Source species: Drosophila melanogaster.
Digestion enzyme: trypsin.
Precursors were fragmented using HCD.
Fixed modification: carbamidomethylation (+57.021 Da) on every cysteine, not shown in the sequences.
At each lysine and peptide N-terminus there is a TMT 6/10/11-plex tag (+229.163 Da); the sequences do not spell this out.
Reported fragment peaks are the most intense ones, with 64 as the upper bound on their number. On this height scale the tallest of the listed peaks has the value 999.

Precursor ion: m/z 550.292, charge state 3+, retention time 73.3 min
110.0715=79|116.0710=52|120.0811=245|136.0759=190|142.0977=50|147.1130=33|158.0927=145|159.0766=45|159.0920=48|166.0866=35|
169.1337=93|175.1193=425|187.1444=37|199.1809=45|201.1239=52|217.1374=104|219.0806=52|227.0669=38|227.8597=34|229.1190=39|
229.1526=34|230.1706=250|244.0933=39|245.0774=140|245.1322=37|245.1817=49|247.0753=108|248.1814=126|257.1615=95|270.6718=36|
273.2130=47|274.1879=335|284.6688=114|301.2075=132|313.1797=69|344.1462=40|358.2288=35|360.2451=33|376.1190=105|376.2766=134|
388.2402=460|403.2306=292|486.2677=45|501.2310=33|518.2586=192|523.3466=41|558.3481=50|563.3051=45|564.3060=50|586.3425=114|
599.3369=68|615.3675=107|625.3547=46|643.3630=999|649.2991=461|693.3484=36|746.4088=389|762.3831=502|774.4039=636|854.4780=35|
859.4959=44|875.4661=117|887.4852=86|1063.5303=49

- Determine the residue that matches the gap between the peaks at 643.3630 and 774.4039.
  Taking the difference yields 131.0409, in agreement with methionine (M), residue mass 131.0405.

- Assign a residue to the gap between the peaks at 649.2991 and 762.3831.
  Peak-to-peak difference 113.0840; matches leucine or isoleucine (L/I), residue mass 113.0841.

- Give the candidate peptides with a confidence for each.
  {"ASPTGMILMDEVR": "firm"}

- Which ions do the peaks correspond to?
  175.1193 [y1+], 274.1879 [y2+], 403.2306 [y3+], 518.2586 [y4+], 649.2991 [y5+], 762.3831 [y6+], 875.4661 [y7+], 1063.5303 [y9+], 301.2075 [b1+], 388.2402 [b2+], 586.3425 [b4+], 643.3630 [b5+], 774.4039 [b6+], 887.4852 [b7+], 158.0927 [y1-NH3+], 257.1615 [y2-NH3+], 501.2310 [y4-NH3+], 625.3547 [b5-H2O+], 273.2130 [a1+], 360.2451 [a2+], 558.3481 [a4+], 615.3675 [a5+], 746.4088 [a6+], 859.4959 [a7+], 159.0766 [internal TG], 201.1239 [internal EV-CO], 217.1374 [internal MI-CO], 219.0806 [internal MD-CO], 227.0669 [internal DE-H2O], 229.1190 [internal EV], 245.0774 [internal DE], 245.1322 [internal MI], 247.0753 [internal MD], 344.1462 [internal DEV], 376.1190 [internal MDE], 230.1706 [whole tag]